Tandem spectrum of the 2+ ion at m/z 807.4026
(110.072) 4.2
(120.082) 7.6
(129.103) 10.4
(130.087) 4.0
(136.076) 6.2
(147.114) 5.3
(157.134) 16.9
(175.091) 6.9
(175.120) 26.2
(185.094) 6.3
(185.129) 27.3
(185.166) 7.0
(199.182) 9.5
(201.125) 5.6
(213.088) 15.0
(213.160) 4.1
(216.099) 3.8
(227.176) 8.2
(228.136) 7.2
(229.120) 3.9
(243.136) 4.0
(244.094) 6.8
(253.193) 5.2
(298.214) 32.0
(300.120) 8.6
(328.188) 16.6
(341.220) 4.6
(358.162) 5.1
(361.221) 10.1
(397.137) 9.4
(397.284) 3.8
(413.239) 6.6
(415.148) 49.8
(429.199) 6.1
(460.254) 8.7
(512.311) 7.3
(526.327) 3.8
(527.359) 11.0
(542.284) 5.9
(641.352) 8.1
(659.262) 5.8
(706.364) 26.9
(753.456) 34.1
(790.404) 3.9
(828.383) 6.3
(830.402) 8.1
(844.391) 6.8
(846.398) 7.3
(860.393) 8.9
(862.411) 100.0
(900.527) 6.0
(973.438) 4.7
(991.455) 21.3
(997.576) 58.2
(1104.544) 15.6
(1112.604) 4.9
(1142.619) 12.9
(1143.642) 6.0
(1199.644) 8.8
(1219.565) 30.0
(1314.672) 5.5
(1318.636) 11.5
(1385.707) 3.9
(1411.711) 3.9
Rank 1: MAPDSDPFPEGPLLK
P(correct): 99%
Molecular formula: C73H112N16O23S; Calculated mass: 1612.7807 Da; Precursor error: +6.2 ppm; Share of listed intensity explained: 31%; From protein: ATPase family gene 2 protein homolog B (AFG2B, Q9BVQ7); Residues: 1-15; Protein's organism: Homo sapiens; Residues whose order the peaks leave open: M1-A2, P9-E10, G11-L14
Fragment assignments:
(110.072) 4.2 ?
(120.082) 7.6 Imm-F
(129.103) 10.4 y(1)-18
(130.087) 4.0 y(1)-17
(136.076) 6.2 ?
(147.114) 5.3 y(1)
(157.134) 16.9 ?
(175.091) 6.9 a(2)
(175.120) 26.2 ?
(185.094) 6.3 ?
(185.129) 27.3 ?
(185.166) 7.0 ?
(199.182) 9.5 ?
(201.125) 5.6 ?
(213.088) 15.0 ?
(213.160) 4.1 ?
(216.099) 3.8 ?
(227.176) 8.2 ?
(228.136) 7.2 ?
(229.120) 3.9 ?
(243.136) 4.0 ?
(244.094) 6.8 ?
(253.193) 5.2 ?
(298.214) 32.0 ?
(300.120) 8.6 internal PDS
(328.188) 16.6 ?
(341.220) 4.6 ?
(358.162) 5.1 ?
(361.221) 10.1 ?
(397.137) 9.4 ?
(397.284) 3.8 ?
(413.239) 6.6 ?
(415.148) 49.8 internal PDSD
(429.199) 6.1 ?
(460.254) 8.7 ?
(512.311) 7.3 ?
(526.327) 3.8 ?
(527.359) 11.0 y(5)
(542.284) 5.9 ?
(641.352) 8.1 ?
(659.262) 5.8 ?
(706.364) 26.9 y(13)^2
(753.456) 34.1 y(7)
(790.404) 3.9 ?
(828.383) 6.3 ?
(830.402) 8.1 ?
(844.391) 6.8 ?
(846.398) 7.3 ?
(860.393) 8.9 ?
(862.411) 100.0 ?
(900.527) 6.0 y(8)
(973.438) 4.7 ?
(991.455) 21.3 ?
(997.576) 58.2 y(9)
(1104.544) 15.6 ?
(1112.604) 4.9 y(10)
(1142.619) 12.9 ?
(1143.642) 6.0 ?
(1199.644) 8.8 y(11)
(1219.565) 30.0 ?
(1314.672) 5.5 y(12)
(1318.636) 11.5 ?
(1385.707) 3.9 ?
(1411.711) 3.9 y(13)

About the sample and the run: The sample was prepared from Homo sapiens. Proteins were cut into peptides with trypsin. Fragmentation was carried out by HCD.